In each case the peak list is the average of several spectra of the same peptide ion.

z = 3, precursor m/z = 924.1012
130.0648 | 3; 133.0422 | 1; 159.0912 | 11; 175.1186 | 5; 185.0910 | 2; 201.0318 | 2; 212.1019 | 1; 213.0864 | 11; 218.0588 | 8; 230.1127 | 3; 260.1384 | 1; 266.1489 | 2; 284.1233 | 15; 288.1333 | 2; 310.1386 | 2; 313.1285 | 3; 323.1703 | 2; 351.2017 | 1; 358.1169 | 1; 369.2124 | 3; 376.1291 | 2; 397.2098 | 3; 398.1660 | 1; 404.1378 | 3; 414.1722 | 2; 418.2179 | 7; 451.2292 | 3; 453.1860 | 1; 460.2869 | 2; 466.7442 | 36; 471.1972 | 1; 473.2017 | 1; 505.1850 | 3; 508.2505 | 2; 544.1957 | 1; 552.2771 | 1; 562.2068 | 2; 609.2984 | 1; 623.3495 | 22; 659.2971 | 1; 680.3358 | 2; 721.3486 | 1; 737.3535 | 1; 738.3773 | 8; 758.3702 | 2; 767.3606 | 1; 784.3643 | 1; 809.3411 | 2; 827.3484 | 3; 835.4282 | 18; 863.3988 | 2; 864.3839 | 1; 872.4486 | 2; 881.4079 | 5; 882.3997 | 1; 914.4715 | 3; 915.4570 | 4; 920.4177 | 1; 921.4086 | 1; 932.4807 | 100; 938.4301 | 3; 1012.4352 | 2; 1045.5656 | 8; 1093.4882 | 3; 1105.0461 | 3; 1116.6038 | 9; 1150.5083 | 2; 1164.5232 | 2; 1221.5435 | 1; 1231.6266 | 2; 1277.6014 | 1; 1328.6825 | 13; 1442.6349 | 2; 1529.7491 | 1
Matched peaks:
- 175.1186: y1 +R
- 460.2869: y4 +SVV
- 623.3495: y5 +Y
- 738.3773: y6 +D
- 835.4282: y7 +P
- 418.2179: y7²⁺
- 932.4807: y8 +P
- 466.7442: y8²⁺
- 1045.5656: y9 +L
- 1116.6038: y10 +A
- 1231.6266: y11 +D
- 1328.6825: y12 +P
- 1529.7491: y14 +SN
- 1105.0461: y21²⁺
- 218.0588: b2 +GC[Carbamidomethyl]
- 404.1378: b3 +W
- 505.1850: b4 +T
- 562.2068: b5 +G
- 827.3484: b8 +PPA
- 1012.4352: b10 +GQ
- 721.3486: y6-NH3
- 914.4715: y8-H2O
- 915.4570: y8-NH3
- 544.1957: b5-H2O
- 809.3411: b8-H2O
- 185.0910: internal-PD-CO
- 212.1019: internal-NP
- 213.0864: internal-PD
- 230.1127: internal-QT
- 260.1384: internal-WT-CO
- 266.1489: internal-PPA
- 284.1233: internal-PDA
- 288.1333: internal-WT
- 310.1386: internal-PPD
- 323.1703: internal-GPPA
- 397.2098: internal-PDAL
- 398.1660: internal-NPDA
- 451.2292: internal-PPAGQ
- 473.2017: internal-PPDY
- 552.2771: internal-PPAGQT
- 659.2971: internal-PPDYSV
- 133.0422: immonium C(cam)
- 159.0912: immonium W
Interpretation: GC[Carbamidomethyl]WTGPPAGQTQSNPDALPPDYSVVR
Assignment confidence: very high, 99%
Competing matches: none
Intensity explained: 85%
Order not shown by the fragments: G1-C2, P6-A8, G9-Q10, T11-Q12, S13-N14, S23-V25

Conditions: Source species: Homo sapiens. Fragmentation method: HCD.